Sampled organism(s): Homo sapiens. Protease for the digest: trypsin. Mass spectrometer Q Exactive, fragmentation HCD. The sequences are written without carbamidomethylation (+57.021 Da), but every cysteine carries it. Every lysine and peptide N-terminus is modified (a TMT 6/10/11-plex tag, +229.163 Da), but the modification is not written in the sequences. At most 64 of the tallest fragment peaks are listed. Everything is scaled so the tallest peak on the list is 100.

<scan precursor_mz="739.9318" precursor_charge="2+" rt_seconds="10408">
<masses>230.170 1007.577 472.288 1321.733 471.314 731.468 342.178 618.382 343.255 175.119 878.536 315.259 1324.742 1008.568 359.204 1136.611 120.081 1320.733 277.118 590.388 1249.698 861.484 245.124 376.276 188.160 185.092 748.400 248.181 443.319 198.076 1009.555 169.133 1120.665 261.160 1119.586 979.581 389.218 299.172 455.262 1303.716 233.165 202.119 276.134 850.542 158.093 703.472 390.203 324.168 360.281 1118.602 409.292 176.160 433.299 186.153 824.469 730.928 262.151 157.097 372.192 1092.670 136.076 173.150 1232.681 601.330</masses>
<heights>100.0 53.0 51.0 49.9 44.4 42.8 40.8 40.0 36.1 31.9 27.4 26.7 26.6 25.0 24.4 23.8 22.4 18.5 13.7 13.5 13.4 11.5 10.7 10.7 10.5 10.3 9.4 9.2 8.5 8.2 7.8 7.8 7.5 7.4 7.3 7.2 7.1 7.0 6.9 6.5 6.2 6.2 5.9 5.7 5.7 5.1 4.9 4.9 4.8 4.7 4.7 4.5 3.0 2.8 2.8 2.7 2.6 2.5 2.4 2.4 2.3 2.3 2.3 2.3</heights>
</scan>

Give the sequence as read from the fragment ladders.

The precursor at m/z 739.9318, charge 2+, has a neutral mass of 1477.849 Da.

Here is the y series, read from the C-terminus and starting from water plus a proton (19.018):
y1 175.119: +156.101 = R
y2 262.151: +87.032 = S
y3 359.204: +97.053 = P
y4 472.288: +113.084 = L/I
y5 601.330: +129.042 = E
y6 748.400: +147.070 = F
y7 861.484: +113.084 = L/I
y9 1136.611: +275.127 = a gap consistent with F + Q
Final y -> MH+: 342.25 = L/I with the terminal +229.16

b ladder from the N-terminus, baseline proton = 1.007:
b1 343.255: +342.248 = L/I with the terminal +229.16
b2 471.314: +128.059 = Q
b3 618.382: +147.068 = F
b4 731.468: +113.086 = L/I
b5 878.536: +147.068 = F
b6 1007.577: +129.041 = E
b7 1120.665: +113.088 = L/I
Difference between MH+ less water and the last b ion: 340.18 = residues not identified by this step

matched_peptide = LQFLFELPSR; calculated_mass = 1477.850 Da. These steps cannot tell L from I.

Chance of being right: 99%
Peaks accounted for:
m/z 175.12: y1
m/z 262.15: y2
m/z 359.20: y3
m/z 472.29: y4
m/z 601.33: y5
m/z 748.40: y6
m/z 861.48: y7
m/z 1136.61: y9
m/z 343.26: b1
m/z 471.31: b2
m/z 618.38: b3
m/z 731.47: b4
m/z 878.54: b5
m/z 1007.58: b6
m/z 1120.67: b7
m/z 158.09: y1-NH3
m/z 245.12: y2-NH3
m/z 342.18: y3-NH3
m/z 455.26: y4-NH3
m/z 1118.60: y9-H2O
m/z 1119.59: y9-NH3
m/z 315.26: a1
m/z 443.32: a2
m/z 590.39: a3
m/z 703.47: a4
m/z 850.54: a5
m/z 979.58: a6
m/z 1092.67: a7
m/z 730.93: precursor-H2O^2
m/z 157.10: internal PS-CO
m/z 185.09: internal PS
m/z 233.17: internal FL-CO
m/z 261.16: internal FL
m/z 276.13: internal QF
m/z 277.12: internal FE
m/z 372.19: internal LFE-H2O
m/z 389.22: internal QFL
m/z 390.20: internal LFE
m/z 120.08: immonium F
m/z 230.17: whole tag